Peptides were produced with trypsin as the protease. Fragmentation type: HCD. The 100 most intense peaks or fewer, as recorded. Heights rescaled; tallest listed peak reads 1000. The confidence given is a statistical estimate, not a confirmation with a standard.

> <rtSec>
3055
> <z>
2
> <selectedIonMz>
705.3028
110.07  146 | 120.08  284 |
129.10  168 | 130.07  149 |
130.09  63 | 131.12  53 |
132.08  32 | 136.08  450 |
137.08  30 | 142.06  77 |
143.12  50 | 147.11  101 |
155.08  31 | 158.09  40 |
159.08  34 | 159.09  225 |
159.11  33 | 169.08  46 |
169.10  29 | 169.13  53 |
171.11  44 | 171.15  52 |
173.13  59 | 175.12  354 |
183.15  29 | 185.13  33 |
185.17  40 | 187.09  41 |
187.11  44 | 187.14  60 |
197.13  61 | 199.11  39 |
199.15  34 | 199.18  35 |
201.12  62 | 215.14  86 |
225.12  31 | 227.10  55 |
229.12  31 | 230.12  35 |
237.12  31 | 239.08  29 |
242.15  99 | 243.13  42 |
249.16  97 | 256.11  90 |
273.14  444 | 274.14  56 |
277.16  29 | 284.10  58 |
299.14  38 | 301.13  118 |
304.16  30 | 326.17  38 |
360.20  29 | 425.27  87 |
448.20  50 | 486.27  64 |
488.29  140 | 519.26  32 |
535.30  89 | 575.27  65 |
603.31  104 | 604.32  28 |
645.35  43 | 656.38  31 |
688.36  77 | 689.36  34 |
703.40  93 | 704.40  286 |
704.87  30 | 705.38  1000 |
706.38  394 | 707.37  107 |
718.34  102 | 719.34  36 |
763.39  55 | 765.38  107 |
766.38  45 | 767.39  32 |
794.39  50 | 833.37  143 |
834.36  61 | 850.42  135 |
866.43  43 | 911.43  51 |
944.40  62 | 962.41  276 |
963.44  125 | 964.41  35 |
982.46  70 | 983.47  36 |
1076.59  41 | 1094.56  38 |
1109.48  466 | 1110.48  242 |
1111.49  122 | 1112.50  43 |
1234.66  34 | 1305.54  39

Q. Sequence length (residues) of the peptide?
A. Its length is 11 residues.

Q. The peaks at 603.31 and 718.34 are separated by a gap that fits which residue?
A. That is a gap of 115.03, so it matches aspartate (D) (residue mass 115.03).

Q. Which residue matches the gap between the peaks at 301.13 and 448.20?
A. Gap: 147.07 | Match: phenylalanine (F) | Residue mass: 147.07

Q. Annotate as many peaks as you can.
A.
- y1, 175.12
- y2, 304.16
- y4, 488.29
- y5, 603.31
- y6, 718.34
- y7, 833.37
- y8, 962.41
- y9, 1109.48
- b2, 301.13
- b3, 448.20
- y1-NH3, 158.09
- y8-H2O, 944.40
- b2-NH3, 284.10
- a2, 273.14
- F immonium, 120.08
- W immonium, 159.09
- a2 isotope, 274.14
- y5 isotope, 604.32
- y6 isotope, 719.34
- y9 isotope, 1110.48
- y9 2nd isotope, 1111.49
- y9 3rd isotope, 1112.50

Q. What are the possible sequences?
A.
1. NWFEDDDALER 0.99

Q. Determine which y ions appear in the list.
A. y1, y2, y4, y5, y6, y7, y8 and y9.

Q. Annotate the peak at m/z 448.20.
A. m/z 448.20 corresponds to b3, i.e. the first 3 residues (NWF), charge 1+.

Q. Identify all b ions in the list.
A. b2 and b3.